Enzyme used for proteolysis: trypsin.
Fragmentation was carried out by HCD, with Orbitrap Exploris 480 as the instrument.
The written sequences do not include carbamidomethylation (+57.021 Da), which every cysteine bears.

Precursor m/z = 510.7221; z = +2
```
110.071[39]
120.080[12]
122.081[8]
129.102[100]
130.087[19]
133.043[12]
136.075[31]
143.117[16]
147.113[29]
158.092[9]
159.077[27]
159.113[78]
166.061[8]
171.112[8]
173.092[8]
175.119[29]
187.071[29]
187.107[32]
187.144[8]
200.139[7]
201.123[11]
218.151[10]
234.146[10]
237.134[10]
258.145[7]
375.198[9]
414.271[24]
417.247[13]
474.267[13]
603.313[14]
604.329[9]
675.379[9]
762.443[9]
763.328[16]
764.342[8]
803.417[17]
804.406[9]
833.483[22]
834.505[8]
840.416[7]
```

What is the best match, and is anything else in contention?
DAACEVAER (very strong, 99%)

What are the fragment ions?
175.119 = y1 | 187.071 = b2 | 159.077 = a2 | 603.313 = y5 | 474.267 = y4 | 133.043 = immonium C(cam) | 158.092 = y1-NH3 | 375.198 = y3

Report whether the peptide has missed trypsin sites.
Missed cleavages: none.

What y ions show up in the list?
y1, y3, y4 and y5.

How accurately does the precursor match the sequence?
The calculated m/z is 510.7244, so the error is -4.5 ppm.

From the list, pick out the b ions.
b2.